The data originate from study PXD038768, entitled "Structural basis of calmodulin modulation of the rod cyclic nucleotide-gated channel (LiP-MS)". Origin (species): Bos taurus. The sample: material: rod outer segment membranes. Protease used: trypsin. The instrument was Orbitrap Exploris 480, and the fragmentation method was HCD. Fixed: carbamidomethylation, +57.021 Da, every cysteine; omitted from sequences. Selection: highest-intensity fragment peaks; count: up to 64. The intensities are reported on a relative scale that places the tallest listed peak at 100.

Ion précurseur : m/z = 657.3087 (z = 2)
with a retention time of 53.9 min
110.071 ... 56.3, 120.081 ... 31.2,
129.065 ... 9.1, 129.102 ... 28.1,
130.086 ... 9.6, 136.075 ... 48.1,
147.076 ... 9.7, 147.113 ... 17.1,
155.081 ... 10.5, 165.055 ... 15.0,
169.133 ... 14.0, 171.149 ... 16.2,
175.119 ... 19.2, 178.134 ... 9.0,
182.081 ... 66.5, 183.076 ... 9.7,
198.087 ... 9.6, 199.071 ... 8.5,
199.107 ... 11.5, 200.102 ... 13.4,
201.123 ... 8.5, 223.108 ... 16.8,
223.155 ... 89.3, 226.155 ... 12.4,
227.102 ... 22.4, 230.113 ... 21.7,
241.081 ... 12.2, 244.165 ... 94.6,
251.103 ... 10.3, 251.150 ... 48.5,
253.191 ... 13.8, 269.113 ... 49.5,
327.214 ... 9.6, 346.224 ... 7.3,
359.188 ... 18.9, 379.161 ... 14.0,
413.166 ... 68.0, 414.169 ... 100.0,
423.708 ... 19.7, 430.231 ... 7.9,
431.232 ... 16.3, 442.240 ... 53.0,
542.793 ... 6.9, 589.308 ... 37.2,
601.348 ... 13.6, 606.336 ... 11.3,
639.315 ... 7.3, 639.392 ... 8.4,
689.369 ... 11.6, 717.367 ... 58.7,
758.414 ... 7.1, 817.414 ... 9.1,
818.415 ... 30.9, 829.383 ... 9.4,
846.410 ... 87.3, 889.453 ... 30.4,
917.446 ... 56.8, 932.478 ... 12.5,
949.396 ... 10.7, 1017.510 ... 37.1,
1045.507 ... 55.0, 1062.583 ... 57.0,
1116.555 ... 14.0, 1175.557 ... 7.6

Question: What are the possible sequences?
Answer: RAVDFQEAQSY - near certain

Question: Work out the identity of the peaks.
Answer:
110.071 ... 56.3 ?, 120.081 ... 31.2 imm F,
129.065 ... 9.1 ?, 129.102 ... 28.1 ?,
130.086 ... 9.6 ?, 136.075 ... 48.1 imm Y,
147.076 ... 9.7 ?, 147.113 ... 17.1 ?,
155.081 ... 10.5 ?, 165.055 ... 15.0 ?,
169.133 ... 14.0 ?, 171.149 ... 16.2 ?,
175.119 ... 19.2 ?, 178.134 ... 9.0 ?,
182.081 ... 66.5 y1, 183.076 ... 9.7 ?,
198.087 ... 9.6 ?, 199.071 ... 8.5 ?,
199.107 ... 11.5 ?, 200.102 ... 13.4 ?,
201.123 ... 8.5 ?, 223.108 ... 16.8 ?,
223.155 ... 89.3 ?, 226.155 ... 12.4 ?,
227.102 ... 22.4 ?, 230.113 ... 21.7 ?,
241.081 ... 12.2 ?, 244.165 ... 94.6 ?,
251.103 ... 10.3 y2-18, 251.150 ... 48.5 ?,
253.191 ... 13.8 ?, 269.113 ... 49.5 y2,
327.214 ... 9.6 b3, 346.224 ... 7.3 ?,
359.188 ... 18.9 b6(2+), 379.161 ... 14.0 y3-18,
413.166 ... 68.0 ?, 414.169 ... 100.0 ?,
423.708 ... 19.7 b7(2+), 430.231 ... 7.9 ?,
431.232 ... 16.3 ?, 442.240 ... 53.0 b4,
542.793 ... 6.9 ?, 589.308 ... 37.2 b5,
601.348 ... 13.6 ?, 606.336 ... 11.3 ?,
639.315 ... 7.3 ?, 639.392 ... 8.4 ?,
689.369 ... 11.6 a6, 717.367 ... 58.7 b6,
758.414 ... 7.1 ?, 817.414 ... 9.1 ?,
818.415 ... 30.9 a7, 829.383 ... 9.4 b7-17,
846.410 ... 87.3 b7, 889.453 ... 30.4 a8,
917.446 ... 56.8 b8, 932.478 ... 12.5 ?,
949.396 ... 10.7 ?, 1017.510 ... 37.1 a9,
1045.507 ... 55.0 b9, 1062.583 ... 57.0 ?,
1116.555 ... 14.0 ?, 1175.557 ... 7.6 ?

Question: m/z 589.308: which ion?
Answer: m/z 589.308 is assigned as b5, that is, the first 5 residues (RAVDF), charge 1+.

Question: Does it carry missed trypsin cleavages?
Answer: 1, namely after R1.

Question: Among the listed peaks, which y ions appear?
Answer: y1 and y2.